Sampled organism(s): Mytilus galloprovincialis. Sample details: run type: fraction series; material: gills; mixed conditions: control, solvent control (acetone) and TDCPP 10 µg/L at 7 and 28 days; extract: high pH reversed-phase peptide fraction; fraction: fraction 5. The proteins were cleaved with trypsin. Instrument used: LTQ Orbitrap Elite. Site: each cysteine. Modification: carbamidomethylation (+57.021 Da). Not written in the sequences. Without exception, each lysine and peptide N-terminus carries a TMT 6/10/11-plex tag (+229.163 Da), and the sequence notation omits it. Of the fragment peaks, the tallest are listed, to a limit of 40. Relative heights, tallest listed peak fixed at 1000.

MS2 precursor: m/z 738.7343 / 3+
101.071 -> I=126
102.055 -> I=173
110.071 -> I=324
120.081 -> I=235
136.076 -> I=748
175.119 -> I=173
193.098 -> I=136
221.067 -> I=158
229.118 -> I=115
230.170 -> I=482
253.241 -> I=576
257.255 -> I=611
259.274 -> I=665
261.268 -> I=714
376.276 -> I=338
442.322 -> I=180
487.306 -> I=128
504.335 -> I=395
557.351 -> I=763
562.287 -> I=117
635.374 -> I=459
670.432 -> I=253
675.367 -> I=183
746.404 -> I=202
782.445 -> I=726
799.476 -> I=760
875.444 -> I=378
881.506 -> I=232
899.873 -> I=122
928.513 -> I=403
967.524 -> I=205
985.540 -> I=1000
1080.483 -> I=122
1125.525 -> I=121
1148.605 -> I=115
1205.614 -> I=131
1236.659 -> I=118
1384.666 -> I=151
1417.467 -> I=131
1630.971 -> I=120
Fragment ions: 101.07 is imm Q; 102.06 is imm E; 120.08 is imm F; 136.08 is imm Y; 229.12 is int. DL; 230.17 is tag ion; 376.28 is y1+; 442.32 is b2+; 487.31 is y2-NH3+; 504.34 is y2+; 557.35 is b3+; 635.37 is y3+; 670.43 is b4+; 782.45 is y4+; 799.48 is b5+; 881.51 is y5+; 928.51 is b6+; 967.52 is b7-H2O+; 985.54 is b7+; 1148.61 is b8+; 1205.61 is b9+
Call: LVDLEEGYGQVFMQK
Confidence: secure
PTMs: only the fixed ones; Theoretical neutral mass: 2213.1808 Da; Error: +0.1 ppm; Backbone bonds with an ion: 13 of 14; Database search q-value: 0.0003